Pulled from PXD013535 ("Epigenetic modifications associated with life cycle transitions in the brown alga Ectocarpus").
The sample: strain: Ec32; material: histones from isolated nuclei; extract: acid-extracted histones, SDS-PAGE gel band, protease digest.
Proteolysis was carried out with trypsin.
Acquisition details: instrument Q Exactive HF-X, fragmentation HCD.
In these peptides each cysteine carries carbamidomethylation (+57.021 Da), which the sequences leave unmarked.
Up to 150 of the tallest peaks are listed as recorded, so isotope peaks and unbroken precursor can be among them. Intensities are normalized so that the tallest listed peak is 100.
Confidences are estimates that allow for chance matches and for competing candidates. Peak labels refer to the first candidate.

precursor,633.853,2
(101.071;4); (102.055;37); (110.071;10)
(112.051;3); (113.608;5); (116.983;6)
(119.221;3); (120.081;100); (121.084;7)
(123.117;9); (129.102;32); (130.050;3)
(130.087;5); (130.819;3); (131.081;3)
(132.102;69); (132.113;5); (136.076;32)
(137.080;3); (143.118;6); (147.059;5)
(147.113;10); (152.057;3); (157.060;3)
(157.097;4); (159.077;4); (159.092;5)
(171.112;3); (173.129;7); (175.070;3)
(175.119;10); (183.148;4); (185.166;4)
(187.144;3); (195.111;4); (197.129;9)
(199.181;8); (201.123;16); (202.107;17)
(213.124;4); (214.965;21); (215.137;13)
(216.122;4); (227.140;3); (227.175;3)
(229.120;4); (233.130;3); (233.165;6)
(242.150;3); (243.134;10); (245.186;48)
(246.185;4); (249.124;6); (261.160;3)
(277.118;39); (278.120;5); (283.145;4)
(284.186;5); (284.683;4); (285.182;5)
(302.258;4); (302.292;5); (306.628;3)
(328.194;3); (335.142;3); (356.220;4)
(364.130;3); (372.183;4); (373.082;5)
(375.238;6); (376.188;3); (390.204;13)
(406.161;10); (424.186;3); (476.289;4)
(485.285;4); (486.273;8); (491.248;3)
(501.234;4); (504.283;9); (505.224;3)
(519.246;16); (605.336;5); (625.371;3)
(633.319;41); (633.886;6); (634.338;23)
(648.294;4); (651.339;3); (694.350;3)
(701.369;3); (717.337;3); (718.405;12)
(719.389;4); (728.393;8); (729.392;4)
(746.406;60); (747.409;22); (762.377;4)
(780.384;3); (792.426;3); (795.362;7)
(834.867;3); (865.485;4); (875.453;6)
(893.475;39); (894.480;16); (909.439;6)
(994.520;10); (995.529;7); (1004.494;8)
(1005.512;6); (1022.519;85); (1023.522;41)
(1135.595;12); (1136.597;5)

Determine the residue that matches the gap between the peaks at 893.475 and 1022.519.
Difference 129.044, in line with glutamate (E) (residue mass 129.043).

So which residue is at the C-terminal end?
L/I, that is, leucine or isoleucine.

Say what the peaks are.
imm E (102.06), imm F (120.08), imm F iso1 (121.08), y1 (132.10), int EI-CO (215.14), y2-H2O (227.18), int IF-CO (233.17), int EI (243.13), y2 (245.19), int FE-CO (249.12), int IF (261.16), int FE (277.12), int FE iso1 (278.12), y3-H2O (356.22), b3 (375.24), int VFE (376.19), int EIF (390.20), int FEE (406.16), a4 (476.29), b4-H2O (486.27), b4 (504.28), int FEEI (519.25), b6-H2O (728.39), b6-H2O iso1 (729.39), b6 (746.41), b6 iso1 (747.41), a7 (865.49), b7 (893.48), b7 iso1 (894.48), a8 (994.52), a8 iso1 (995.53), b8 (1022.52), b8 iso1 (1023.52), b9 (1135.60), b9 iso1 (1136.60)

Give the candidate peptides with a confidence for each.
KVFEEIFEII (confident, 99%)

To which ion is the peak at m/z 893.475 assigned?
Assignment for m/z 893.475: b7, i.e. the first 7 residues (KVFEEIF), charge 1+.

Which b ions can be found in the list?
b3, b4, b6, b7, b8 and b9.